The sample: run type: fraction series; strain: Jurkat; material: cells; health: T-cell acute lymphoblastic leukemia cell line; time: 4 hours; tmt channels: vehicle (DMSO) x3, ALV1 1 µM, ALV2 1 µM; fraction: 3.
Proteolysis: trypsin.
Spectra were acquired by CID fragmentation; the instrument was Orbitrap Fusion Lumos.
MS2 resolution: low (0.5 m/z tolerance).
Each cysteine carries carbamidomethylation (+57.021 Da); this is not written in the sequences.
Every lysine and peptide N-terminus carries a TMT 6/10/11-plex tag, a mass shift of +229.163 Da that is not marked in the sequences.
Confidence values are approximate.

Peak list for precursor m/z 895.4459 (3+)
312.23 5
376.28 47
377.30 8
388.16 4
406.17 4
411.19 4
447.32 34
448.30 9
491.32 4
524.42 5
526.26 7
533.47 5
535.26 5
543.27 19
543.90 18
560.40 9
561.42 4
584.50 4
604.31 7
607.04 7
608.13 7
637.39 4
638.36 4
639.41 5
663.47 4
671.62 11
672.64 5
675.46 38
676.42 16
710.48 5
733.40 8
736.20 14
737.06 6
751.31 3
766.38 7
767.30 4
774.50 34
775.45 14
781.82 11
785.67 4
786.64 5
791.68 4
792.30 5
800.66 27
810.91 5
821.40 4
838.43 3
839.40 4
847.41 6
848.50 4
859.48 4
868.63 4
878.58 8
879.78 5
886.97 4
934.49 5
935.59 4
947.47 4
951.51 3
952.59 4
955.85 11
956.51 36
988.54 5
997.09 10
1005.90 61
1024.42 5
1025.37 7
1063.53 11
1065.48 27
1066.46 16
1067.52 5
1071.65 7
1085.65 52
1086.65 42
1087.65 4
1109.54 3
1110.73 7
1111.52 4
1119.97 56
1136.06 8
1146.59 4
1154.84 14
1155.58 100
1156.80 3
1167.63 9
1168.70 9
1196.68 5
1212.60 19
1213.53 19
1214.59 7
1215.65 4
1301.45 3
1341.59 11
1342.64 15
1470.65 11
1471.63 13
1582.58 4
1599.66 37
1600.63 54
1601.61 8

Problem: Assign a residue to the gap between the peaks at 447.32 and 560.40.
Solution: The step is 113.08; leucine or isoleucine (L/I) has residue mass 113.08 and matches it.

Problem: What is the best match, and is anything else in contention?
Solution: NM[+15.9949]IENSMFEEEPDVVDLAK
Confidence: almost certain
Alternative assignments: none found

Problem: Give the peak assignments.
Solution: y1 at 376.28 | y1 isotope at 377.30 | y2 at 447.32 | y2 isotope at 448.30 | b2 at 491.32 | y8²⁺ or y3-NH3 at 543.27 | y3 at 560.40 | y3 isotope at 561.42 | b3 at 604.31 | b9²⁺ at 671.62 | y4 at 675.46 | y4 isotope at 676.42 | b4 at 733.40 | y5 at 774.50 | y5 isotope at 775.45 | b11²⁺ at 800.66 | b5 at 847.41 | b5 isotope at 848.50 | b6 at 934.49 | b6 isotope at 935.59 | b14²⁺ at 955.85 | y7 at 988.54 | b15²⁺ at 1005.90 | b7 at 1065.48 | b7 isotope at 1066.46 | y8 at 1085.65 | y8 isotope at 1086.65 | b17²⁺ at 1119.97 | b18²⁺ at 1154.84 | y9-H2O at 1196.68 | b8 at 1212.60 | b9 at 1341.59 | b10 at 1470.65 | b11 at 1599.66